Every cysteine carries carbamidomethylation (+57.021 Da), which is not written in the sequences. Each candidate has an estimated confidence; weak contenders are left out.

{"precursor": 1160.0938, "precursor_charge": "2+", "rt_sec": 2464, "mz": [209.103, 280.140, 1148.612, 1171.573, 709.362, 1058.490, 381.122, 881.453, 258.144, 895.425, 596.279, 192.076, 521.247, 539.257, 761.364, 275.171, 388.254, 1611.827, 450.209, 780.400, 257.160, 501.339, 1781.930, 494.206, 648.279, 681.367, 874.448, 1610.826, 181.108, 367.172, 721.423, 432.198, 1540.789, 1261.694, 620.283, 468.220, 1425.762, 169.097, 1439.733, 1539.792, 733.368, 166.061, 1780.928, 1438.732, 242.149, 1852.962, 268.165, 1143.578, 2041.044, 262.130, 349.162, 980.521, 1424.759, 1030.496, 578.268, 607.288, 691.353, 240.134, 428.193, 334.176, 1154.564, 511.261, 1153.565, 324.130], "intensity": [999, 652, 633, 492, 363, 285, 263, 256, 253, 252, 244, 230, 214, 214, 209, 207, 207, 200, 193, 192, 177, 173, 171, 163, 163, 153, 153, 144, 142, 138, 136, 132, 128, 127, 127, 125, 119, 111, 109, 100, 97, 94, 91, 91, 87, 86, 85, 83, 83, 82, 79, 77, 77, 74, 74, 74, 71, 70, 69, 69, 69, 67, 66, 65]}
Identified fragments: 169.10 [internal PA] | 181.11 [a2] | 209.10 [b2] | 242.15 [internal IQ] | 257.16 [y2-H2O] | 258.14 [y2-NH3] | 262.13 [b3-H2O] | 268.17 [internal PAV] | 275.17 [y2] | 280.14 [b3] | 334.18 [internal GYL] | 349.16 [b4-H2O] | 367.17 [b4] | 381.12 [internal CGY] | 388.25 [y3] | 428.19 [internal PAVC] | 450.21 [b5-H2O] | 468.22 [b5] | 494.21 [internal CGYL] | 501.34 [y4] | 511.26 [a6] | 521.25 [b6-H2O] | 539.26 [b6] | 578.27 [b7-H2O] | 596.28 [b7] | 648.28 [internal PAVCGY] | 681.37 [a8] | 691.35 [b8-H2O] | 709.36 [b8] | 721.42 [y6] | 780.40 [b9] | 881.45 [y7] | 895.43 [b10] | 980.52 [y8] | 1030.50 [a11] | 1058.49 [b11] | 1143.58 [a12] | 1148.61 [y10] | 1153.57 [b12-H2O] | 1154.56 [b12-H2O 13C] | 1171.57 [b12] | 1261.69 [y11] | 1424.76 [y12] | 1425.76 [y12 13C] | 1438.73 [b15] | 1439.73 [b15 13C] | 1539.79 [y13] | 1540.79 [y13 13C] | 1610.83 [y14] | 1611.83 [y14 13C] | 1780.93 [y16] | 1781.93 [y16 13C]
Candidate: AHASTAGLADYLPAVCGYLIQK - 0.99
PTMs: only the fixed ones | Molecular formula: C104H163N27O31S | Calculated mass: 2318.1729 Da | Precursor mass error: +0.1 ppm | Bonds covered: 17 of 21 | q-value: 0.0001

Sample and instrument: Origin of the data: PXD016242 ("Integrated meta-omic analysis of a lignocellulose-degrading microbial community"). Recorded for this sample: organism: SEM1b microbial consortium (Ruminiclostridium thermocellum, Coprothermobacter proteolyticus, Methanothermobacter thermautotrophicus and others); material: cells from culture; medium: spruce cellulose medium; time: 13 h. Protein digestion was performed with trypsin. The fragmentation method was HCD, and the measurements were made on Q Exactive.